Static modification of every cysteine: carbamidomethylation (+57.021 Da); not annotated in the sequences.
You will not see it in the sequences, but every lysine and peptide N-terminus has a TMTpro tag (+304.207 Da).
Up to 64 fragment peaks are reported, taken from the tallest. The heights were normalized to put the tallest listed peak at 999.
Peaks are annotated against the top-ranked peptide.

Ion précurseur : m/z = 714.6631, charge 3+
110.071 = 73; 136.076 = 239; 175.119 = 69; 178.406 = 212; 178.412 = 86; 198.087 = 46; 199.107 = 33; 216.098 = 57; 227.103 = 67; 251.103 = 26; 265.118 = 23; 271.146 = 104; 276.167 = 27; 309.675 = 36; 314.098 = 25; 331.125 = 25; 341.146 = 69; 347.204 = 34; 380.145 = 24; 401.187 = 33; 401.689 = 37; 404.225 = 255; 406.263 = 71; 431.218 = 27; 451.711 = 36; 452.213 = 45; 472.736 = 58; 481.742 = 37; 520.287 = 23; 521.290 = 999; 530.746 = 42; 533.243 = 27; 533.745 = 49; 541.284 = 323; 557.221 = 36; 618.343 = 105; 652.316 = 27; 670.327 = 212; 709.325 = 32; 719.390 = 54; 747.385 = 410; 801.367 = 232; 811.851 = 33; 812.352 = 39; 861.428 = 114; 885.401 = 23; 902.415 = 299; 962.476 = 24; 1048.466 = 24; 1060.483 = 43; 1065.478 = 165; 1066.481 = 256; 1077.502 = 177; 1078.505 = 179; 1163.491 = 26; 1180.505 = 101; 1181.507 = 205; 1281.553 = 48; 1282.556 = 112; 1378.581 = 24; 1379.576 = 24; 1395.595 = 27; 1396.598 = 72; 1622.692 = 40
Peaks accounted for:
y1 +R	175.119
y2 +T	276.167
y3 +A	347.204
y4 +G	404.225
y5 +H	541.284
y5(2+)	271.146
y6 +E	670.327
y7 +M	801.367
y7(2+)	401.187
y8 +T	902.415
y8(2+)	451.711
y9 +Y	1065.478
y9(2+)	533.243
y10 +D	1180.505
y11 +T	1281.553
y12 +N	1395.595
b1 +T	406.263
b2 +D	521.290
b3 +P	618.343
b4 +E	747.385
b5 +N	861.428
b6 +T	962.476
b7 +D	1077.502
y6-H2O	652.316
y12-NH3	1378.581
b7-NH3	1060.483
a4	719.390
int NT-H2O	198.087
int PE-CO	199.107
int NT	216.098
int PE	227.103
int YT	265.118
int NTD	331.125
int PEN	341.146
int TDY	380.145
int PENTD	557.221
imm. H	110.071
imm. Y	136.076
b7 13C	1078.505
y12-NH3 13C	1379.576
First choice: TDPENTDYTMEHGATR, secure, 99%
Mods: only the fixed ones | Precursor error: +0.9 ppm | Cleavages seen: 15 of 15 | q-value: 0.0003 | Taxon: Homo sapiens | Observed mass: 2140.967 Da | Order not fixed by the main ion series: none

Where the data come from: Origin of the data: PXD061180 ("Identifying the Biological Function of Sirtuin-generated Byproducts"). The sample was prepared from Homo sapiens. Experimental condition: strain: HCT116; material: cell lysate; extract: soluble fraction after 48-58 °C heat gradient; multiplexed treatments: water control, O-acetyl-ADP-ribose, ADP-ribose, nicotinamide, NAD, AMP (1 mM each). Proteins were proteolysed with trypsin. Fragmentation was carried out by HCD, with Orbitrap Fusion Lumos as the instrument.